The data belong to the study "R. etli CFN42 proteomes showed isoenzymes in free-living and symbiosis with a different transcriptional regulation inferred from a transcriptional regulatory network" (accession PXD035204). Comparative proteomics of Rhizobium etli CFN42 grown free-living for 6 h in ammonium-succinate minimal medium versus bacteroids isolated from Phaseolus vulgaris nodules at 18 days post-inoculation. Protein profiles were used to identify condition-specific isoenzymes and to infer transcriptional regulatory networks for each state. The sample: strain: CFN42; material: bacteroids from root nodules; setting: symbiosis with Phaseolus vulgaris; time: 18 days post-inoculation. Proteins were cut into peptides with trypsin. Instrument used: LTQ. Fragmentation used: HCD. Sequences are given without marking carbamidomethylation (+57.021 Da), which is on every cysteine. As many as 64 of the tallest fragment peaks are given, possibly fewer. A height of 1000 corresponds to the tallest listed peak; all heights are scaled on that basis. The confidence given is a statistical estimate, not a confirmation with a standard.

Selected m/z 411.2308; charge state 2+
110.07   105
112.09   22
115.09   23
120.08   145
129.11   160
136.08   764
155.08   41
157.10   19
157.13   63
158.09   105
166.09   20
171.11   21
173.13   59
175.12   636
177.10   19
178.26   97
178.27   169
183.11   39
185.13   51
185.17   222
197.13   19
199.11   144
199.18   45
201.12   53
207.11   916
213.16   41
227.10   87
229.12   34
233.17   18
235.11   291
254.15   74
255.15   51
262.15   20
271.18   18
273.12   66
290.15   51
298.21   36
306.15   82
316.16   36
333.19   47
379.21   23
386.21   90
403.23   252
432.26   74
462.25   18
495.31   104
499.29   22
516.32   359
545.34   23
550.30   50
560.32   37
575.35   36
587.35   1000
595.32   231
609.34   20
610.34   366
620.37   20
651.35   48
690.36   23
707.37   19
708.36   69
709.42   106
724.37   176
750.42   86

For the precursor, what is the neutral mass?
820.447 Da, from (m/z − 1.00728) × 2.

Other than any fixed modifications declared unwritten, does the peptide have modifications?
None to report.

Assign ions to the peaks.
immonium R-NH3: 112.09
immonium Y: 136.08
int AL-CO: 157.13
y1-NH3: 158.09
y1: 175.12
int AL: 185.13
int LD-CO: 201.12
a2: 207.11
int LD: 229.12
b2: 235.11
y2-NH3: 273.12
y2: 290.15
int ALL: 298.21
b3: 306.15
y3-NH3: 386.21
y3: 403.23
y4-NH3: 499.29
y4: 516.32
y5: 587.35
y6: 750.42

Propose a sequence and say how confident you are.
1. AYALLDR (99%)